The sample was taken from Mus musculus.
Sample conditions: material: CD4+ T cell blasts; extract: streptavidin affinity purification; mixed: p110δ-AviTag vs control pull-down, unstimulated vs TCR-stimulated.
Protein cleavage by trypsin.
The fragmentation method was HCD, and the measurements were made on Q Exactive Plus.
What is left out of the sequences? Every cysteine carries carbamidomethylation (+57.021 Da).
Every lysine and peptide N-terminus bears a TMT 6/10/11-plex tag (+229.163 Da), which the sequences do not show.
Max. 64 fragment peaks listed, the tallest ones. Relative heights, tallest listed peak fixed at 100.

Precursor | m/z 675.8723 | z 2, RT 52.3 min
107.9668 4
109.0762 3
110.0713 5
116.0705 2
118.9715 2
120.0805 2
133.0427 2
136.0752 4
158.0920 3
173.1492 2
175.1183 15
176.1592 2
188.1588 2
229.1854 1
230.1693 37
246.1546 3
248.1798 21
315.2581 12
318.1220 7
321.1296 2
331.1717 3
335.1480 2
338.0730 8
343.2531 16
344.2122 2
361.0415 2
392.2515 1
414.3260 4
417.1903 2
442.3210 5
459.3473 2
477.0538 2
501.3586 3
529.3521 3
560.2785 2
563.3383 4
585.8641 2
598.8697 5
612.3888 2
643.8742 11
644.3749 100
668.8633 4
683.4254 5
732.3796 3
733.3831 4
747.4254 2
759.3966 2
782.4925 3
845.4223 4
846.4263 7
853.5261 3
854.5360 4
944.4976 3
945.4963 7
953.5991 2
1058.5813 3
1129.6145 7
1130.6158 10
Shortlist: {"LVSM[Oxidation]AVAVCR": "almost certain"}
Molecular formula: C54[13C]4H104N15[15N]O16S2
Calculated monoisotopic mass: 1349.7362 Da
Mass error: -4.6 ppm
Explained intensity: 38%
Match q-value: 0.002
Taxon: Mus musculus
Order not shown by the fragments: M4-A5, V6-V8
Marked peaks:
175.1183: y1
335.1480: y2
343.2531: b1
442.3210: b2
529.3521: b3
747.4254: b5
158.0920: y1-NH3
318.1220: y2-NH3
417.1903: y3-NH3
845.4223: y8-CH4SO
944.4976: y9-CH4SO
612.3888: b4-CH4SO
683.4254: b5-CH4SO
782.4925: b6-CH4SO
853.5261: b7-CH4SO
315.2581: a1
414.3260: a2
501.3586: a3
643.8742: parent-CH4SO 2+
133.0427: Imm-C(cam)
230.1693: cleaved tag